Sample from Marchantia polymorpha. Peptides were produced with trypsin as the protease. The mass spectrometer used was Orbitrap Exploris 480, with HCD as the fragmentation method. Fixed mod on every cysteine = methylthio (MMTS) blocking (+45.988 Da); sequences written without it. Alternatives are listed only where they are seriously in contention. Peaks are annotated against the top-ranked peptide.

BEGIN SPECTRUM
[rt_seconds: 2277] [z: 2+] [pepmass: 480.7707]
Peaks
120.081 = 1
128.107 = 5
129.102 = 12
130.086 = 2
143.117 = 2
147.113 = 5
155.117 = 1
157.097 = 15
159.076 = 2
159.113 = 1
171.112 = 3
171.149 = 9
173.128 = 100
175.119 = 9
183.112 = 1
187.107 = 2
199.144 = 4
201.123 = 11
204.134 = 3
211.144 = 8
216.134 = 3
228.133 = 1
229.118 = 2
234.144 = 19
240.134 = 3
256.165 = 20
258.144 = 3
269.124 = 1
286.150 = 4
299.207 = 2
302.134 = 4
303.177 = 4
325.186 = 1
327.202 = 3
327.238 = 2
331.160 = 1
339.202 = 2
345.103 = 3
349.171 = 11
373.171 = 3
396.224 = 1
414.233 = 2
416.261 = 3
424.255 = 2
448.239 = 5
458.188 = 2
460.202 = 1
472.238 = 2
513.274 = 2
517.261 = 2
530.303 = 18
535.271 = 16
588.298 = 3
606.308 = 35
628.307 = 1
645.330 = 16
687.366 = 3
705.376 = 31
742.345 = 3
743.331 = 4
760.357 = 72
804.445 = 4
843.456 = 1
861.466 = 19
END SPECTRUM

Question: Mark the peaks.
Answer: 147.113 [y1 +K] | 234.144 [y2 +S] | 349.171 [y3 +D] | 448.239 [y4 +V] | 535.271 [y5 +S] | 606.308 [y6 +A] | 705.376 [y7 +V] | 804.445 [y8 +V] | 861.466 [y9 +G] | 157.097 [b2 +VG] | 256.165 [b3 +V] | 130.086 [y1-NH3] | 216.134 [y2-H2O] | 331.160 [y3-H2O] | 517.261 [y5-H2O] | 588.298 [y6-H2O] | 687.366 [y7-H2O] | 843.456 [y9-H2O] | 129.102 [a2] | 240.134 [internal VAS-H2O] | 258.144 [internal VAS] | 302.134 [internal SVD] | 327.202 [internal GVVA] | 373.171 [internal ASVD]

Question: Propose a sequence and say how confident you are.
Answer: VGVVASVDSK (very high, 99%)

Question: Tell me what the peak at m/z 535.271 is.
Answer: The ion at m/z 535.271 is y5, corresponding to the last 5 residues (SVDSK), charge 1+.